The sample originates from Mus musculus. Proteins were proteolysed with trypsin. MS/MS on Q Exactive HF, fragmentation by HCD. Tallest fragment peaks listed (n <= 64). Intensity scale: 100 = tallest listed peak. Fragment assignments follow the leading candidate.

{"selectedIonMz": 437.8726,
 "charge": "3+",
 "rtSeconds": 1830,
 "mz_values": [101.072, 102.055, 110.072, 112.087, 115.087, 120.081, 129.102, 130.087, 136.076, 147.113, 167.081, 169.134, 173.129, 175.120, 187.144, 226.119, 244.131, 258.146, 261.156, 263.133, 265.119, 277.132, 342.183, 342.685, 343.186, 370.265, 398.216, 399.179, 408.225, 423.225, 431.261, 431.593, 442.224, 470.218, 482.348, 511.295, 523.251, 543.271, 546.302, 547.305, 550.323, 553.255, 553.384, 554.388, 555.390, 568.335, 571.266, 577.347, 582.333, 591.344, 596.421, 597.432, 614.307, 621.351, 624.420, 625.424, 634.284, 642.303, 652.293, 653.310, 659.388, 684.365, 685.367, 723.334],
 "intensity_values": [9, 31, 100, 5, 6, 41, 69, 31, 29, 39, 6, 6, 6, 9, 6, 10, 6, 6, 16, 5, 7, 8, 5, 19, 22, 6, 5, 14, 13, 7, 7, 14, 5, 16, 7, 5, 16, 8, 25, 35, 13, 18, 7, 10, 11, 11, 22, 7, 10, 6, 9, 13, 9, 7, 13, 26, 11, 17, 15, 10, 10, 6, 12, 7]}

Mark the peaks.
[(147.113, "y1 +K"), (261.156, "y2 +N"), (408.225, "y3 +F"), (523.251, "y4 +D"), (652.293, "y5 +E"), (723.334, "y6 +A"), (129.102, "y1-H2O"), (130.087, "y1-NH3"), (244.131, "y2-NH3"), (634.284, "y5-H2O"), (399.179, "b3-H2O"), (470.218, "b4-H2O"), (571.266, "b5-H2O"), (642.303, "b6-H2O"), (102.055, "a1"), (112.087, "imm. R-NH3"), (120.081, "imm. F")]

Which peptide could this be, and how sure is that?
EMRATAEDFNK
Estimated probability: 99%

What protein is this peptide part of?
Engulfment and cell motility protein 2 (Elmo2, Q8BHL5), residues 474 to 484.

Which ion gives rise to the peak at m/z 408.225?
The signal at m/z 408.225 corresponds to y3, namely the last 3 residues (FNK), charge 1+.

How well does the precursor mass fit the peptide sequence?
From the calculated m/z, 437.8714, an error of +2.6 ppm follows.

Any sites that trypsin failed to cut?
Missed sites: 1, after R3.